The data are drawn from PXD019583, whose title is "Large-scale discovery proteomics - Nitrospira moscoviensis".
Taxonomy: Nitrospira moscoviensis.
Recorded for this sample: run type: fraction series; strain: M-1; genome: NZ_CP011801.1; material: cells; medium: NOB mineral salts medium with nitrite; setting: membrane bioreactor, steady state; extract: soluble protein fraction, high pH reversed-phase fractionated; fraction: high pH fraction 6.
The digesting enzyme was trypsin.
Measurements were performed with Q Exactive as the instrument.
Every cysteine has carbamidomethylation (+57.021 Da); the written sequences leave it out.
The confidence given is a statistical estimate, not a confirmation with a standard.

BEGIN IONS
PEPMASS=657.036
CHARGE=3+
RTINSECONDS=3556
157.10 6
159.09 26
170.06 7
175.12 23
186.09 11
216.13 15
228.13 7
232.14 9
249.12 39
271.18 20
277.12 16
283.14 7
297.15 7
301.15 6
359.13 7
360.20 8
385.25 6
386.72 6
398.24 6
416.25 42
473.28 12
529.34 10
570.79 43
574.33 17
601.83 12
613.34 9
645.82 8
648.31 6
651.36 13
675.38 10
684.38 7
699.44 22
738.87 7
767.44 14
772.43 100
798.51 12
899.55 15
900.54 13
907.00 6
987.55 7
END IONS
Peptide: RPVVVTDLAQYADRPIR (confidence 90%)
Modified residues: none
Molecular formula: C87H145N27O25
Intensity explained: 15%
Bond coverage: 5 of 16
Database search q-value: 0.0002
Protein: histidine kinase (NITMOv2_4540, A0A0K2GJ87)
Location: 346-362
Precursor neutral mass: 1968.086 Da
Order taken from the database: P2-D7, L8-D13, P15-I16
Annotated peaks: 175.12 is y1, 271.18 is y4++, 767.44 is b7, 651.36 is precursor-NH3+++, 601.83 is y10++, 385.25 is y3, 907.00 is y16++
Probable co-eluting peptide: VGGSLTVGILPTAK (2+, m/z 656.89): 157.10 is b2, 301.15 is b4, 416.25 is y4, 529.34 is y5, 699.44 is y7, 798.51 is y8, 899.55 is y9